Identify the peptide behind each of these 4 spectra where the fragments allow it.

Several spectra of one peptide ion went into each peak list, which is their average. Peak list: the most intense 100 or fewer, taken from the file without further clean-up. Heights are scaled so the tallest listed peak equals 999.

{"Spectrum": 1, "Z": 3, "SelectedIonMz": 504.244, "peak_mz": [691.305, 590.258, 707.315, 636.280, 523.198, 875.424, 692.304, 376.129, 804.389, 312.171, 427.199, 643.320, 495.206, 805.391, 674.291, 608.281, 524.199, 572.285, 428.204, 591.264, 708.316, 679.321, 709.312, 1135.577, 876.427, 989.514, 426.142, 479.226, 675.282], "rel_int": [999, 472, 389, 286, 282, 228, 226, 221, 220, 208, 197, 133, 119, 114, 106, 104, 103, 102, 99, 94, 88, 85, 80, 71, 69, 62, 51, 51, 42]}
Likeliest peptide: PMM[Oxidation]FLALTYDHR 55% / PM[Oxidation]MFLALTYDHR 40%
Identified fragments for the first candidate: 312.171 (y(2)), 376.129 (b(3)), 426.142 (MM[Oxidation]F internal), 427.199 (y(3)), 428.204 (y(10)+++), 479.226 (M[Oxidation]FLA internal), 495.206 (a(4)), 523.198 (b(4)), 524.199 (b(4) isotope), 572.285 (b(5)-CH4SO), 590.258 (y(4)), 591.264 (y(4) isotope), 608.281 (a(5)), 636.280 (b(5)), 643.320 (b(6)-CH4SO), 679.321 (a(6)), 691.305 (y(5)), 692.304 (y(5) isotope), 707.315 (b(6)), 708.316 (b(6) isotope), 709.312 (b(6) 2nd isotope), 804.389 (y(6)), 805.391 (y(6) isotope), 875.424 (y(7)), 876.427 (y(7) isotope), 1135.577 (y(9))

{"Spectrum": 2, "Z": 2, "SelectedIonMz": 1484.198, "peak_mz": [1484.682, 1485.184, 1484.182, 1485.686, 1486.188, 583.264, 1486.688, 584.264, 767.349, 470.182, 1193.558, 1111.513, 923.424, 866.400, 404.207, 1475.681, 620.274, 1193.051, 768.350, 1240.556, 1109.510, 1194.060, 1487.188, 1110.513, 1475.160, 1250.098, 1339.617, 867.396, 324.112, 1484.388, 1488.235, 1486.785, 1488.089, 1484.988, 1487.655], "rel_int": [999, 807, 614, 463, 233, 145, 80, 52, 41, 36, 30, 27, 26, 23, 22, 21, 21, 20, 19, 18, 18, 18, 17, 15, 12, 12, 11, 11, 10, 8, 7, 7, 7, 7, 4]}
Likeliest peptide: NPEEIPWGSVGAEYVVESTGVFTDQEK 90%
Backbone bonds with an ion: 11 of 26
Identified fragments: 324.112 (b(3)-NH3), 404.207 (y(3)), 470.182 (b(4)), 583.264 (b(5)), 584.264 (b(5) isotope), 620.274 (y(5)), 767.349 (y(6)), 768.350 (y(6) isotope), 866.400 (b(7)), 867.396 (b(7) isotope), 923.424 (b(8)), 1109.510 (b(10)), 1110.513 (b(10) isotope), 1111.513 (y(10)), 1193.051 (y(22)++), 1193.558 (y(22)++ isotope), 1194.060 (y(22)++ 2nd isotope), 1240.556 (y(11)), 1339.617 (y(12)), 1475.160 (parent-H2O++), 1475.681 (parent-NH3++), 1484.182 (parent++), 1484.682 (parent++ isotope), 1485.184 (parent++ 2nd isotope), 1485.686 (parent++ 3rd isotope)

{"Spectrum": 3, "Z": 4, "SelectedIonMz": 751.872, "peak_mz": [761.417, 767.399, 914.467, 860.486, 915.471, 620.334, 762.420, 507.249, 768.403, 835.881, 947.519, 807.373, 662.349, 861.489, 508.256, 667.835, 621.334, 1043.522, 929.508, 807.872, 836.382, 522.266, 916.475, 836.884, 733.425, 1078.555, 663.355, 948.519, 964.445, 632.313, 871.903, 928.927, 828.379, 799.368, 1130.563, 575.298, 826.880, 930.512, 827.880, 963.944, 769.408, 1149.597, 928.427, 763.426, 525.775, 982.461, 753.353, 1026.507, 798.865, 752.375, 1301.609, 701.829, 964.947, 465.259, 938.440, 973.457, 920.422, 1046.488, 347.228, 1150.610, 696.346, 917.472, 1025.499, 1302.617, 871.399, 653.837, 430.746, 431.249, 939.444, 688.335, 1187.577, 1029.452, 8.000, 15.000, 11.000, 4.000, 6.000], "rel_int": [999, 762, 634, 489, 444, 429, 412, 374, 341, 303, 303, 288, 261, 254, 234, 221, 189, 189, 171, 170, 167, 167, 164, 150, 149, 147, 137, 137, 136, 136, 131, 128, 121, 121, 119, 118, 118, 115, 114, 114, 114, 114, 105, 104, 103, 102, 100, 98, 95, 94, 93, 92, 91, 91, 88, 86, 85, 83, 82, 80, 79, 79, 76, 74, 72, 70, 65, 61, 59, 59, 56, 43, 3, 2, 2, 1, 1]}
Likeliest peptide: LVHTGPGVVSMANAGPNTNGSQ[Deamidated]FFIC[Carbamidomethyl]TVK 60% / LVHTGPGVVSMANAGPNTN[Deamidated]GSQFFIC[Carbamidomethyl]TVK 35%
Identified fragments for the first candidate: 347.228 (y(3)), 430.746 (b(9)++), 431.249 (b(9)++ isotope), 465.259 (b(10)-H2O++), 507.249 (y(4)), 508.256 (y(4) isotope), 522.266 (y(8)++), 575.298 (b(12)++), 620.334 (y(5)), 621.334 (y(5) isotope), 632.313 (b(13)++), 662.349 (b(7)), 663.355 (b(7) isotope), 667.835 (b(14)++), 696.346 (b(15)++), 701.829 (y(12)++), 733.425 (a(8)), 761.417 (b(8)), 762.420 (b(8) isotope), 763.426 (b(8) 2nd isotope), 767.399 (y(6)), 768.403 (y(6) isotope), 769.408 (y(6) 2nd isotope), 798.865 (y(14)-NH3++), 799.368 (y(14)-NH3++ isotope), 807.373 (y(14)++), 807.872 (y(14)++ isotope), 826.880 (y(15)-H2O++), 835.881 (y(15)++), 836.382 (y(15)++ isotope), 836.884 (y(15)++ 2nd isotope), 860.486 (b(9)), 861.489 (b(9) isotope), 871.399 (y(16)++), 871.903 (y(16)++ isotope), 914.467 (y(7)), 915.471 (y(7) isotope), 916.475 (y(7) 2nd isotope), 917.472 (y(7) 3rd isotope), 928.427 (y(17)++), 928.927 (y(17)++ isotope), 929.508 (b(10)-H2O), 930.512 (b(10)-H2O isotope), 947.519 (b(10)), 948.519 (b(10) isotope), 963.944 (y(18)++), 964.445 (y(18)++ isotope), 964.947 (y(18)++ 2nd isotope), 1025.499 (y(8)-H2O), 1026.507 (y(8)-H2O isotope), 1029.452 (y(19)++), 1043.522 (y(8)), 1078.555 (b(11)), 1130.563 (y(9)), 1149.597 (b(12)), 1150.610 (b(12) isotope), 1187.577 (y(10)), 1301.609 (y(11)), 1302.617 (y(11) isotope)

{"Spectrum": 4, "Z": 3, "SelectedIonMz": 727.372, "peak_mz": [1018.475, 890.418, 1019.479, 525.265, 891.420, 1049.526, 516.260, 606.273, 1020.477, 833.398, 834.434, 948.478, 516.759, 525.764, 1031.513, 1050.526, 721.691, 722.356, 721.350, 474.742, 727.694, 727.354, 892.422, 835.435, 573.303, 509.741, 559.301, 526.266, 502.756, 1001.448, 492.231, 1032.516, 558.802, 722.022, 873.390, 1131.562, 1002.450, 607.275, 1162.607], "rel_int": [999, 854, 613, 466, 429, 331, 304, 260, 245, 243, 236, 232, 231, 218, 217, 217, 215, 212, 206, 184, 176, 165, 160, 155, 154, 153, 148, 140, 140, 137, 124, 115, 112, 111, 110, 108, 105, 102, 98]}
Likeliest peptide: LLGHNGEINTIQGNLNWMR 99%
Backbone bonds with an ion: 9 of 18
Identified fragments: 474.742 (b(9)++), 492.231 (y(3)), 509.741 (y(8)++), 516.260 (b(10)-H2O++), 516.759 (b(10)-H2O++ isotope), 525.265 (b(10)++), 525.764 (b(10)++ isotope), 526.266 (b(10)++ 2nd isotope), 606.273 (y(4)), 607.275 (y(4) isotope), 721.350 (b(7)), 722.356 (b(14)-H2O++), 727.354 (parent+++), 727.694 (parent+++ isotope), 833.398 (y(6)), 834.434 (b(8)), 835.435 (b(8) isotope), 873.390 (y(7)-NH3), 890.418 (y(7)), 891.420 (y(7) isotope), 892.422 (y(7) 2nd isotope), 948.478 (b(9)), 1001.448 (y(8)-NH3), 1002.450 (y(8)-NH3 isotope), 1018.475 (y(8)), 1019.479 (y(8) isotope), 1020.477 (y(8) 2nd isotope), 1031.513 (b(10)-H2O), 1032.516 (b(10)-H2O isotope), 1049.526 (b(10)), 1050.526 (b(10) isotope), 1131.562 (y(9)), 1162.607 (b(11))

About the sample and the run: Origin (species): Zea mays. Fragmentation used: CID.